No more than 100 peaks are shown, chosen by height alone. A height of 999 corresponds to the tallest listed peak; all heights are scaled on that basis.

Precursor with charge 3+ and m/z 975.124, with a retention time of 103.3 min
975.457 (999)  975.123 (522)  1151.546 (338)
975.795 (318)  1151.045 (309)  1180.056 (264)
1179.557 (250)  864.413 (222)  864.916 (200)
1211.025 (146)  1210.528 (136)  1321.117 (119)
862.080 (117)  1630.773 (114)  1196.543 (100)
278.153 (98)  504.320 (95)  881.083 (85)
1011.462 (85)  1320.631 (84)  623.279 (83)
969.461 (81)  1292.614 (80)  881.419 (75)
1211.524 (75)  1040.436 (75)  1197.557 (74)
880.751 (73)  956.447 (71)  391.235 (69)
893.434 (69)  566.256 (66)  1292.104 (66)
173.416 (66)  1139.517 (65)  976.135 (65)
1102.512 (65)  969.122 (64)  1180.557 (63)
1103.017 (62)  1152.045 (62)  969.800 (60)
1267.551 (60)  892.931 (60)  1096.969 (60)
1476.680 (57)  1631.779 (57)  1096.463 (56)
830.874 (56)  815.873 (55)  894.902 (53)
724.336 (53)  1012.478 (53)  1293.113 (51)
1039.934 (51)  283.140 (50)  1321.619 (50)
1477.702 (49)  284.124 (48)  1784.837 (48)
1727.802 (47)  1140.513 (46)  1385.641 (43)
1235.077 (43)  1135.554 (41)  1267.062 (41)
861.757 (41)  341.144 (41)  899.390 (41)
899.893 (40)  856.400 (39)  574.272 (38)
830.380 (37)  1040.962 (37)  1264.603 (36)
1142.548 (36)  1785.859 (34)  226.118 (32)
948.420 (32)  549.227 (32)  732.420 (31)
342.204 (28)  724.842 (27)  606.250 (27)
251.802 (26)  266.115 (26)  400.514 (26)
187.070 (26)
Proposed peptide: GPEGPQGPPGHQGPPGPDEC(cm)EILDIIMK
Confidence in the match: secure
PTMs: carboxymethylation on C20; Molecular formula: C126H195N33O43S2; Matched intensity: 89%; Bond coverage: 17 of 27; Source protein: Collagen alpha-1(VI) chain (COL6A1, P12109); Organism: Homo sapiens; Measured neutral mass: 2922.350 Da; Residues whose order the peaks leave open: G1-E3, P5-Q6, P9-H11, P15-G16, P17-D18, C20-E21, L23-D24, M27-K28
Peak identities: y2+ 278.153, y3+ 391.235, y4+ 504.320, y6+ 732.420, y9+ 1135.554, y10+ 1264.603, y12+ 1476.680, y14+ 1630.773, y14++ 815.873, y15+ 1727.802, y15++ 864.413, y16+ 1784.837, y16++ 892.931, y20++ 1102.512, y21++ 1151.045, y22++ 1179.557, y24++ 1292.104, y25++ 1320.631, y25+++ 880.751, b3+ 284.124, b4+ 341.144, b6+ 566.256, b7+ 623.279, b11+ 1011.462, b12+ 1139.517, b13+ 1196.543, b16++ 724.336, b18++ 830.380, b19++ 894.902, b21++ 1039.934, b22++ 1096.463, b24++ 1210.528, b25++ 1267.062, y21-NH3++ 1142.548, y23-NH3++ 1235.077, b3-H2O+ 266.115, b6-NH3+ 549.227, b7-NH3+ 606.250, b10-H2O+ 856.400, prec-H2O+++ 969.122, prec+++ 975.123, internal EG 187.070, internal PQ 226.118, internal GPQ 283.140, internal ILD 342.204, internal PPGHQG 574.272, b16++ isotope 724.842, b18++ isotope 830.874, y15++ isotope 864.916, y25+++ isotope 881.083, y25+++ 2nd isotope 881.419, y16++ isotope 893.434, prec-H2O+++ isotope 969.461, prec-H2O+++ 2nd isotope 969.800, prec+++ isotope 975.457, prec+++ 2nd isotope 975.795, prec+++ 3rd isotope 976.135, b21++ isotope 1040.436, b22++ isotope 1096.969, y20++ isotope 1103.017, b12+ isotope 1140.513, y21++ isotope 1151.546, y21++ 2nd isotope 1152.045, y22++ isotope 1180.056, y22++ 2nd isotope 1180.557, b13+ isotope 1197.557, b24++ isotope 1211.025, b24++ 2nd isotope 1211.524, y24++ isotope 1292.614, y24++ 2nd isotope 1293.113, y14+ isotope 1631.779

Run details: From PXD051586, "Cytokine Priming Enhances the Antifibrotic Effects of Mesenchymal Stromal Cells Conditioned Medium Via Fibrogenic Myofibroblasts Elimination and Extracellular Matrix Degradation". The biological material was derived from Homo sapiens. Conditioned medium concentrated on 3 kDa filters, protein quantified by Bradford, trypsin digestion; label-free LC-MS/MS on Ultimate 3000 HPLC with Orbitrap Fusion; Mascot search against human SwissProt. The sample: strain: adipose-derived mesenchymal stromal cells; material: conditioned medium; treatment: none (resting); extract: proteins retained on 3 kDa filter. The proteins had been digested by trypsin. The measurements were made on Orbitrap Fusion.